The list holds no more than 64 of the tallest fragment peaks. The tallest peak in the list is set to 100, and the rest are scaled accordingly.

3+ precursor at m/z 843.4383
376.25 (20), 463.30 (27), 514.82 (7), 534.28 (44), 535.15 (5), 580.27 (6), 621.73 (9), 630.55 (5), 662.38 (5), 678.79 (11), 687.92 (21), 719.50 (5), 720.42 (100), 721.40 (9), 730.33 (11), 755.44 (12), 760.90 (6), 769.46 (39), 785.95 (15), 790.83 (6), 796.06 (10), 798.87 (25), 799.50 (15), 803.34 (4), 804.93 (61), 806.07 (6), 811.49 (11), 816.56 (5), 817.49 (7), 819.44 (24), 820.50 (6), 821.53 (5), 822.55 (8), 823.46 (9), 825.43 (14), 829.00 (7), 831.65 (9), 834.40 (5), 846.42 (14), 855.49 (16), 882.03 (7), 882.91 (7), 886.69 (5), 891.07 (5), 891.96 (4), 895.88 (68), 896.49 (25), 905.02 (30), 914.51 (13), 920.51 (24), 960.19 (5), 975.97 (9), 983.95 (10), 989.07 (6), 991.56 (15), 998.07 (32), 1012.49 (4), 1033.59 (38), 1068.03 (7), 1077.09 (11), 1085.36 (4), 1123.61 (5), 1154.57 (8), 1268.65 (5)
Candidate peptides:
  [+229.1629]-LFTAHN[+0.9840]NMTNYATVWASK[+229.1629] (prob. 80%)
  [+229.1629]-LFTAHNN[+0.9840]MTNYATVWASK[+229.1629] (prob. 20%)
Protein match: ATP-dependent RNA helicase A (DHX9, Q08211) | Protein positions: 738-755
Matched peaks, assuming the first: y1 (376.25), y2 (463.30), b7^2 (514.82), y3 (534.28), y3 isotope (535.15), b8^2 (580.27), b4 (662.38), b10-H2O^2 (678.79), b10^2 (687.92), y4 (720.42), y4 isotope (721.40), b11^2 (769.46), b12-H2O^2 (796.06), y12-H2O^2 (798.87), b5 (799.50), b12^2 (804.93), y5 (819.44), y5 isotope (820.50), b13-H2O^2 (846.42), b13^2 (855.49), b14-H2O^2 (895.88), b14^2 (905.02), b6 (914.51), y6 (920.51), b15-H2O^2 (989.07), y7 (991.56), b15^2 (998.07), b16^2 (1033.59), b17-H2O^2 (1068.03), b17^2 (1077.09), y8 (1154.57), y9 (1268.65)

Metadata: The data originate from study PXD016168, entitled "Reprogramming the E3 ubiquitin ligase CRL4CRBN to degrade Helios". Sampled organism(s): Homo sapiens. Experimental condition: run type: fraction series; strain: Jurkat; material: cells; health: T-cell acute lymphoblastic leukemia cell line; time: 4 hours; tmt channels: vehicle (DMSO) x3, ALV1 1 µM, ALV2 1 µM; fraction: 6. The sample was digested using trypsin. These are CID spectra acquired on Orbitrap Fusion Lumos. Fragment m/z values are accurate only to about 0.5.